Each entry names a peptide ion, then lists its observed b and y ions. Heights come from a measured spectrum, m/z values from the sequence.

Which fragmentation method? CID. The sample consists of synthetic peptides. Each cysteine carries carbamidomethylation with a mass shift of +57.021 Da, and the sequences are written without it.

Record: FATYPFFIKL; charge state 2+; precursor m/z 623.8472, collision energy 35
219.113	16	b2
260.197	52	y2
320.160	16	b3
334.213	2	y5^2
373.281	6	y3
382.739	8	y6^2
464.271	10	y7^2
483.224	12	b4
514.794	20	y8^2
520.349	10	y4
550.313	10	y9^2
558.300	64	b9^2
580.277	18	b5
667.418	4	y5
727.345	6	b6
764.471	100	y6
874.413	22	b7
927.534	32	y7
987.497	54	b8
1028.582	68	y8
1099.619	6	y9
1115.592	10	b9

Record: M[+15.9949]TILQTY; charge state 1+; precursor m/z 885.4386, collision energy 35
249.090	4	b2
283.129	2	y2
362.174	42	b3
411.187	23	y3
475.258	40	b4
524.271	21	y4
603.317	73	b5
637.356	15	y5
704.365	100	b6
738.403	1	y6

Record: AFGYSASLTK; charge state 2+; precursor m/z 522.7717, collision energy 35
219.113	19	b2
248.160	2	y2
276.134	6	b3
361.245	1	y3
439.198	9	b4
448.277	4	y4
487.253	10	y9^2
597.267	2	b6
606.346	27	y6
769.409	9	y7
797.383	1	b8
826.430	100	y8
898.430	2	b9

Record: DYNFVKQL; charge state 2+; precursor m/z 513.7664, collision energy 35
244.166	3	y4^2
260.160	32	y2
279.098	64	b2
374.721	24	y6^2
384.190	5	b6^2
388.255	93	y3
393.140	41	b3
448.219	71	b7^2
456.253	8	y7^2
487.324	100	y4
540.209	58	b4
634.392	54	y5
639.277	100	b5
748.435	80	y6
767.372	20	b6
895.431	80	b7

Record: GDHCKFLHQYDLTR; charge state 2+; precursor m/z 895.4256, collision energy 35
310.115	3	b3
389.251	16	y3
470.145	5	b4
504.278	5	y4
598.240	6	b5
667.341	13	y5
701.304	1	b11^2
740.872	8	y11^2
745.309	4	b6
795.400	20	y6
808.370	1	b13^2
809.401	100	y12^2
858.393	17	b7
932.458	37	y7
995.452	11	b8
1045.542	24	y8
1123.510	6	b9
1192.611	35	y9
1286.573	3	b10
1320.706	14	y10
1401.600	15	b11
1480.737	6	y11
1514.685	2	b12
1615.732	1	b13

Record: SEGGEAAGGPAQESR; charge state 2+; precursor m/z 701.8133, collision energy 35
262.151	6	y2
274.103	1	b3
391.194	9	y3
460.167	7	b5
519.252	7	y4
531.205	7	b6
565.265	2	y12^2
593.776	18	y13^2
602.242	18	b7
659.263	8	b8
687.342	28	y6
716.285	4	b9
744.363	34	y7
801.385	100	y8
872.422	46	y9
884.374	4	b11
943.459	30	y10
1012.433	7	b12
1072.502	3	y11
1141.476	6	b13
1186.545	3	y13
1228.508	3	b14

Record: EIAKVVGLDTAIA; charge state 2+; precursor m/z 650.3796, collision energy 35
203.139	4	y2
375.224	2	y4
442.266	3	b4
490.251	19	y5
513.795	5	b10^2
529.316	1	y11^2
541.334	7	b5
549.314	55	b11^2
603.335	3	y6
605.856	100	b12^2
640.403	20	b6
660.356	5	y7
697.424	4	b7
759.425	6	y8
810.508	46	b8
858.493	1	y9
925.535	6	b9
986.588	1	y10
1026.583	3	b10
1057.625	3	y11
1097.620	46	b11

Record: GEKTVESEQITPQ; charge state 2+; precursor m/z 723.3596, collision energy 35
244.129	40	y2
345.177	21	y3
416.214	1	b4
458.261	3	y4
515.282	5	b5
586.320	10	y5
601.799	3	b11^2
630.328	3	y11^2
644.325	17	b6
650.325	6	b12^2
694.849	1	y12^2
715.362	8	y6
731.357	1	b7
802.394	10	y7
860.400	12	b8
931.437	7	y8
988.458	7	b9
1030.505	2	y9
1101.542	38	b10
1131.553	3	y10
1202.590	100	b11
1299.643	2	b12

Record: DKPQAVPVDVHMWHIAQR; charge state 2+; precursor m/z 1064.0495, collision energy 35
374.215	3	y3
487.299	3	y4
525.285	3	b10^2
540.278	2	b5
624.358	7	y5
639.346	18	b6
744.880	7	y12^2
794.414	3	y13^2
810.437	8	y6
820.904	2	b14^2
829.933	3	y14^2
835.467	4	b8
877.446	4	b15^2
941.477	16	y7
942.489	66	y16^2
950.494	14	b9
976.994	1	b17^2
1006.536	91	y17^2
1049.563	3	b10
1078.536	11	y8
1177.605	35	y9
1186.621	3	b11
1292.632	8	y10
1317.662	4	b12
1391.700	2	y11
1488.753	100	y12
1503.741	3	b13
1587.821	8	y13
1640.800	2	b14
1658.858	4	y14
1753.884	2	b15
1952.980	1	b17